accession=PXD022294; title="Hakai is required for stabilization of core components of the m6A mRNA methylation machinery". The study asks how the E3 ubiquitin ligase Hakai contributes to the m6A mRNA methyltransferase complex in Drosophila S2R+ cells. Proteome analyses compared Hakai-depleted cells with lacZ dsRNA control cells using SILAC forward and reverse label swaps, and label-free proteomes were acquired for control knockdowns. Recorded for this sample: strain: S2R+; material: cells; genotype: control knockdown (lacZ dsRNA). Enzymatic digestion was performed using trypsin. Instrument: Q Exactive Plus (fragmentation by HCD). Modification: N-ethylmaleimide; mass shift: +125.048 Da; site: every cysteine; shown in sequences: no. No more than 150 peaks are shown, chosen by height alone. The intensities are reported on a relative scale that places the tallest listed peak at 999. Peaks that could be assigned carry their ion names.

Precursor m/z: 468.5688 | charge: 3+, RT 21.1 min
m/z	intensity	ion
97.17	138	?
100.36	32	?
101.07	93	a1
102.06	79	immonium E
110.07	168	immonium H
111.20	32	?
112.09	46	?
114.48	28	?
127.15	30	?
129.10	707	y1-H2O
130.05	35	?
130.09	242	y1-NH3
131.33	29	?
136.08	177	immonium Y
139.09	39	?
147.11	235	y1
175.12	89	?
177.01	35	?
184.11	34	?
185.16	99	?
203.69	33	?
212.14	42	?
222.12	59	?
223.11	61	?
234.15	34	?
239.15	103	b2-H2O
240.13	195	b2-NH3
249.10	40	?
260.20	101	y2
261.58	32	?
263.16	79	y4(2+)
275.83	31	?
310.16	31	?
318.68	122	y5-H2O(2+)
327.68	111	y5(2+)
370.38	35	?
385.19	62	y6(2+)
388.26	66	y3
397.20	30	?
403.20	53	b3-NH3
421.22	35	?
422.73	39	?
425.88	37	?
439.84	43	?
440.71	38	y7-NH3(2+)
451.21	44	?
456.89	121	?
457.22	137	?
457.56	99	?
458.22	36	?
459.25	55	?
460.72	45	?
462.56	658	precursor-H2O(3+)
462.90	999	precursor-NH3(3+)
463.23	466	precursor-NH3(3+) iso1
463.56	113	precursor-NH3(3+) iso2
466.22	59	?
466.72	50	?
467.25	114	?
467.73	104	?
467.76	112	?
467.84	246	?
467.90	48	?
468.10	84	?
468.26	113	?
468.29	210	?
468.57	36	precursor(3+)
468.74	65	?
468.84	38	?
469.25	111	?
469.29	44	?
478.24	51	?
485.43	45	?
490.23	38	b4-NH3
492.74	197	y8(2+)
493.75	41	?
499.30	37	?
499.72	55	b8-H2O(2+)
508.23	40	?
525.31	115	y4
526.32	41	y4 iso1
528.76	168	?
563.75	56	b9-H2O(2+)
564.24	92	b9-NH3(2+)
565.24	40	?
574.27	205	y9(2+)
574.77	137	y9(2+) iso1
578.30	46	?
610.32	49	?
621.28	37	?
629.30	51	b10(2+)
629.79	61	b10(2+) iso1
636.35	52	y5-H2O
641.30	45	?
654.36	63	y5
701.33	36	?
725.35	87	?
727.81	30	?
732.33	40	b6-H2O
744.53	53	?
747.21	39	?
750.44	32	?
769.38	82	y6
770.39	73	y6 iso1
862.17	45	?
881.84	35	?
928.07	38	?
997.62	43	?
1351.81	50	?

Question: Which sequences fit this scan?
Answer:
1. QKYSQDEHQLK (secure, 99%)

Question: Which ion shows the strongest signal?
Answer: Peak m/z 462.90 -> precursor-NH3(3+): the whole peptide after loss of ammonia.

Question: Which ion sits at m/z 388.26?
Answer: Assignment for m/z 388.26: y3, i.e. the last 3 residues (QLK), charge 1+.

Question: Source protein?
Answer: U5 small nuclear ribonucleoprotein 200 kDa helicase (Brr2, Q9VUV9), residues 1243 to 1253.